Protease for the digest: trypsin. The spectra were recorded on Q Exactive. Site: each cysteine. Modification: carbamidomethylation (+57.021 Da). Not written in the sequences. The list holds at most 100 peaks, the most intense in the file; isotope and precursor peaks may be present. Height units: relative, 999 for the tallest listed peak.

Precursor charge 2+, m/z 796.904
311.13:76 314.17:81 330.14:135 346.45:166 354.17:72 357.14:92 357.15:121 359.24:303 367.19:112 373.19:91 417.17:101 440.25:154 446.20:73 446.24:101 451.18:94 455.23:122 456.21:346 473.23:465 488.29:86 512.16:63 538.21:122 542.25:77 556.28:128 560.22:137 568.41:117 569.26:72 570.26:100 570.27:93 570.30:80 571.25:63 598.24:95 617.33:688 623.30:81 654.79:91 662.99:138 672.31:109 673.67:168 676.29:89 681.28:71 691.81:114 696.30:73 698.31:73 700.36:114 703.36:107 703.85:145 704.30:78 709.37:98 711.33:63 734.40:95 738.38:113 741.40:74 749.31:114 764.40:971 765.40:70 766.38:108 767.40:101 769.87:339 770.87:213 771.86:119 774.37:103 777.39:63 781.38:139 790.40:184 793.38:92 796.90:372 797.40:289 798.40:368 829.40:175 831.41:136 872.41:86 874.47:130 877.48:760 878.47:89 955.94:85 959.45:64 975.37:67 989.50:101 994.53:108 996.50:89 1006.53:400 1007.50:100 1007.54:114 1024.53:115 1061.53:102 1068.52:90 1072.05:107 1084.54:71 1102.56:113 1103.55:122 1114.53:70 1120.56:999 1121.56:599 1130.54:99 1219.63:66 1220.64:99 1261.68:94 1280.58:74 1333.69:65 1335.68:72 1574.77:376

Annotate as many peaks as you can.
{"314.17": "internal-EIA", "357.14": "b4-NH3", "359.24": "y3", "455.23": "b5-H2O", "456.21": "b5-NH3", "473.23": "b5", "488.29": "y4", "569.26": "b6-H2O", "570.26": "b6-NH3", "617.33": "y5", "698.31": "b7-H2O", "764.40": "y6", "765.40": "y6 isotope", "796.90": "precursor^2", "797.40": "precursor^2 isotope", "829.40": "b8", "877.48": "y7", "959.45": "b9-NH3", "989.50": "y8-NH3", "1006.53": "y8", "1007.54": "y8 isotope", "1102.56": "y9-H2O", "1103.55": "y9-NH3", "1120.56": "y9", "1121.56": "y9 isotope", "1219.63": "y10", "1220.64": "y10 isotope", "1333.69": "y11"}

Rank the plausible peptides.
TSANVNELFEEIAR, 0.99

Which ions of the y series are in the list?
y3, y4, y5, y6, y7, y8, y9, y10 and y11.

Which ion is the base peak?
The signal at m/z 1120.56 corresponds to y9, namely the last 9 residues (NELFEEIAR), charge 1+.

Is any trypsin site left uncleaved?
None present.